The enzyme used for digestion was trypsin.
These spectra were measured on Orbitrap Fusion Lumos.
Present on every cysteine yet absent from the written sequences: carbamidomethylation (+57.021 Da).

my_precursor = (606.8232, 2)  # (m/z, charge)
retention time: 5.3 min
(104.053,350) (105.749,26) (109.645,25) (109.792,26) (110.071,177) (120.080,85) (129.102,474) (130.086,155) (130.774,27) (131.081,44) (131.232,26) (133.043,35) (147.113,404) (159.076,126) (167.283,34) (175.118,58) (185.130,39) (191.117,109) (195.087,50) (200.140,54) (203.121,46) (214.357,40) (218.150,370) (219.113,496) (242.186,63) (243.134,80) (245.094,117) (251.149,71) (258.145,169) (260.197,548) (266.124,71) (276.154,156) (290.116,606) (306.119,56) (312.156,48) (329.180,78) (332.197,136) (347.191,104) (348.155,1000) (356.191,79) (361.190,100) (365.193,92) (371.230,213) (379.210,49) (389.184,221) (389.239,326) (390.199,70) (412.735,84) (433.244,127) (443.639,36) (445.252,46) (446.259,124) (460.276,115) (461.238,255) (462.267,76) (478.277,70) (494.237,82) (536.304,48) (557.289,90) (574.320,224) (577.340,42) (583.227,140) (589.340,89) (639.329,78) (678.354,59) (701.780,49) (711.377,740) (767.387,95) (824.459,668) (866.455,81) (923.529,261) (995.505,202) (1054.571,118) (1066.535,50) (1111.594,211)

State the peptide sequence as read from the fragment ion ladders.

With a charge of 2+, the precursor at m/z 606.8232 amounts to 1211.632 Da as a neutral molecule.

y ladder (C-terminus first), start = water + proton (19.018):
y1 147.113: +128.095 = K
y2 218.150: +71.037 = A
y3 347.191: +129.041 = E
y4 446.259: +99.068 = V
y5 574.320: +128.061 = Q
y6 711.377: +137.057 = H
y7 824.459: +113.082 = L/I
y8 923.529: +99.070 = V
y9 1054.571: +131.042 = M
y10 1111.594: +57.023 = G
Delta mass, final y ion to intact peptide (MH+): 101.05 = T

Reading the b ions from the N-terminus, with a proton (1.007) as the start:
b2 159.076: +158.069 = a gap that may be A + S, or G + T (this step gives no order)
b3 290.116: +131.040 = M
b4 389.184: +99.068 = V
b6 639.329: +250.145 = a gap that may be H + L/I (this step gives no order)
b7 767.387: +128.058 = Q
b8 866.455: +99.068 = V
b9 995.505: +129.050 = E
b10 1066.535: +71.030 = A
What is left from the last b ion to MH+ less water: 128.09 = K

The matching sequence is TGMVIHQVEAK, which has a calculated mass of 1211.633 Da. Caveat: nothing in these steps tells L from I.

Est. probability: 0.99
What each peak is: 104.053 is M immonium, 110.071 is H immonium, 129.102 is y(1)-H2O, 130.086 is y(1)-NH3, 131.081 is a(2), 147.113 is y(1), 159.076 is b(2), 200.140 is y(2)-H2O, 218.150 is y(2), 251.149 is internal IH, 266.124 is internal HQ, 290.116 is b(3), 329.180 is y(3)-H2O, 347.191 is y(3), 356.191 is y(6)^2, 361.190 is a(4), 365.193 is internal HQV, 379.210 is internal IHQ, 389.184 is b(4), 412.735 is y(7)^2, 446.259 is y(4), 462.267 is y(8)^2, 478.277 is internal VIHQ, 494.237 is internal HQVE, 557.289 is y(5)-NH3, 574.320 is y(5), 639.329 is b(6), 711.377 is y(6), 767.387 is b(7), 824.459 is y(7), 866.455 is b(8), 923.529 is y(8), 995.505 is b(9), 1054.571 is y(9), 1066.535 is b(10), 1111.594 is y(10)